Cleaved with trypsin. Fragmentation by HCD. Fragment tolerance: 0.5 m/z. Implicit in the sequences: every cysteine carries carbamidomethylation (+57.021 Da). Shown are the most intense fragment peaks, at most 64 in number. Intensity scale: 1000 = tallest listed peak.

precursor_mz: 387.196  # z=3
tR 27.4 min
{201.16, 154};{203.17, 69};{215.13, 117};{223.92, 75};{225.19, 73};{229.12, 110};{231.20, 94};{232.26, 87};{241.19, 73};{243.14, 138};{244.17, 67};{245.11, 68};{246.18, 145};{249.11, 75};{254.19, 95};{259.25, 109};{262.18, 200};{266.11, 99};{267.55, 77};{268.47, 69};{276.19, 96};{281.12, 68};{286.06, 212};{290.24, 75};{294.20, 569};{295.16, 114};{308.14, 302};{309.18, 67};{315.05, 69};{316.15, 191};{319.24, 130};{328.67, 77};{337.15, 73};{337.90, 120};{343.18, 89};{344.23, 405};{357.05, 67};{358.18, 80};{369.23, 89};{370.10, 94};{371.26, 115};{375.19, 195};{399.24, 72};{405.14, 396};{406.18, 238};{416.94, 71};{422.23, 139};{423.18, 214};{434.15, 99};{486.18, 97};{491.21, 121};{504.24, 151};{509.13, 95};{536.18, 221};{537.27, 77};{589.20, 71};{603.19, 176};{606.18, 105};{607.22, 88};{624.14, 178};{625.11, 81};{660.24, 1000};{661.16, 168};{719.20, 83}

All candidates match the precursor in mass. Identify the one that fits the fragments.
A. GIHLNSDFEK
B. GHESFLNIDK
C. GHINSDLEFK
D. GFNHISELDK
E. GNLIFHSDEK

GHINSDLEFK (C). Matched b and y fragment ions: 7 for A, 3 for B, 11 for C, 5 for D and 2 for E.

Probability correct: 0.99
Annotation: {"294.20": "y2", "308.14": "b3", "369.23": "b7^2+", "405.14": "b4-NH3 or y3-H2O", "422.23": "b4", "423.18": "y3", "434.15": "b8^2+", "491.21": "b5-H2O", "509.13": "b5", "536.18": "y4", "537.27": "y4 isotope", "606.18": "b6-H2O", "624.14": "b6", "625.11": "b6 isotope"}